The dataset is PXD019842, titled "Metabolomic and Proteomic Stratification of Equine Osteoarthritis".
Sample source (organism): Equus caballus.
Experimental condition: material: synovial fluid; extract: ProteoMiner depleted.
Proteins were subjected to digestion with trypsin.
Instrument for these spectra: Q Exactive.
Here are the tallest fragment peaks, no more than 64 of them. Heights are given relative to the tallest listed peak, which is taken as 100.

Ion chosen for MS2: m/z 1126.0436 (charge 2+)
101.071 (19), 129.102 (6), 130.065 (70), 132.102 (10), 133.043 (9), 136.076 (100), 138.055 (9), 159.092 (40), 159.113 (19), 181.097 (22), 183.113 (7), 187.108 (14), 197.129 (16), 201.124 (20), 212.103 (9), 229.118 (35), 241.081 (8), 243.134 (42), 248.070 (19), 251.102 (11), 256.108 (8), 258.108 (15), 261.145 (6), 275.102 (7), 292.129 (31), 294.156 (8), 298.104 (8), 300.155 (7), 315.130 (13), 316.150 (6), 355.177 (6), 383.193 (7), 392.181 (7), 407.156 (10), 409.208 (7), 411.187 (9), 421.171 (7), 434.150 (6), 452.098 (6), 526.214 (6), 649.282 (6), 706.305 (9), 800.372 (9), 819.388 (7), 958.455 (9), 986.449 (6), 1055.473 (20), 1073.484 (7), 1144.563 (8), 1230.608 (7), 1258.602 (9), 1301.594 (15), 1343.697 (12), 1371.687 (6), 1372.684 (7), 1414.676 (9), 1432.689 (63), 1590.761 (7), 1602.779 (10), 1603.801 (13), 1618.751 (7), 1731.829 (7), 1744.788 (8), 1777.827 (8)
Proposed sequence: LDYQEGLPGREISC(+57.02)WSVEL
Probability: 99%
Theoretical neutral mass: 2250.0627 Da
Precursor mass error: +4.4 ppm
Matched intensity: 64%
Bonds covered: 11 of 18
Protein's organism: Equus caballus
Peaks accounted for:
y_1	132.10
y_2	261.15
y_12	1432.69
y_14	1602.78
y_15	1731.83
b_2	229.12
b_3	392.18
b_5	649.28
b_6	706.31
b_7	819.39
b_11	1258.60
b_12	1371.69
b_14	1618.75
y_2-H2O	243.13
y_12-H2O	1414.68
a_2	201.12
a_11	1230.61
a_12	1343.70
a_14	1590.76
int SV-CO	159.11
int SV	187.11
int SC(+57.02)	248.07
int QE	258.11
int YQ	292.13
int EGL	300.16
int QEG	315.13
int SVE	316.15
int DYQ	407.16
int YQE	421.17
int SC(+57.02)W	434.15
imm(Q)	101.07
imm(C(cam))	133.04
imm(Y)	136.08
imm(W)	159.09
b_12 M+1	1372.68